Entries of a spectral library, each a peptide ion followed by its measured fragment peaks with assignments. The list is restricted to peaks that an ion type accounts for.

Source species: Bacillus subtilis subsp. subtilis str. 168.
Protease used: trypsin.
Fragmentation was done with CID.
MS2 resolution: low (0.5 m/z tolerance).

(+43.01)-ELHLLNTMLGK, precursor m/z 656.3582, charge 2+
#1 (204.17;52) "y2"
#2 (317.21;83) "y3"
#3 (395.24;103) "a3"
#4 (423.21;288) "b3"
#5 (424.13;59) "b3 iso1"
#6 (448.35;53) "y4"
#7 (513.94;997) "y9++"
#8 (536.31;394) "b4"
#9 (549.33;160) "y5"
#10 (570.52;898) "y10++"
#11 (647.69;519) "prec-H2O++"
#12 (663.47;133) "y6"
#13 (763.49;113) "b6"
#14 (776.48;968) "y7"
#15 (777.57;244) "y7 iso1"
#16 (846.47;52) "b7-H2O"
#17 (864.63;68) "b7"
#18 (889.58;999) "y8"
#19 (890.63;212) "y8 iso1"
#20 (977.49;80) "b8-H2O"
#21 (995.58;138) "b8"
#22 (1026.64;358) "y9"
#23 (1108.68;164) "b9"
#24 (1109.72;53) "b9 iso1"
#25 (1165.73;56) "b10"
Chance of being right: 90%

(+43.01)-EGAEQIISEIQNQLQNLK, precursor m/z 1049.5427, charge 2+
#1 (374.29;152) "y3"
#2 (430.30;182) "b4"
#3 (502.45;149) "y4"
#4 (558.43;167) "b5"
#5 (615.56;201) "y5"
#6 (653.49;130) "b6-H2O"
#7 (671.31;999) "b6"
#8 (672.45;500) "b6 iso1"
#9 (743.54;187) "y6"
#10 (767.47;73) "b7-NH3"
#11 (784.49;669) "b7"
#12 (785.50;241) "b7 iso1"
#13 (857.58;693) "y7"
#14 (858.68;409) "y7 iso1"
#15 (871.56;87) "b8"
#16 (963.54;103) "y17++"
#17 (985.59;542) "y8"
#18 (1098.74;369) "y9"
#19 (1099.79;301) "y9 iso1"
#20 (1113.78;251) "b10"
#21 (1114.77;209) "b10 iso1"
#22 (1227.92;109) "y10"
#23 (1314.95;660) "y11"
#24 (1315.91;615) "y11 iso1"
#25 (1427.88;276) "y12"
#26 (1707.90;76) "b15-NH3"
Chance of being right: 90%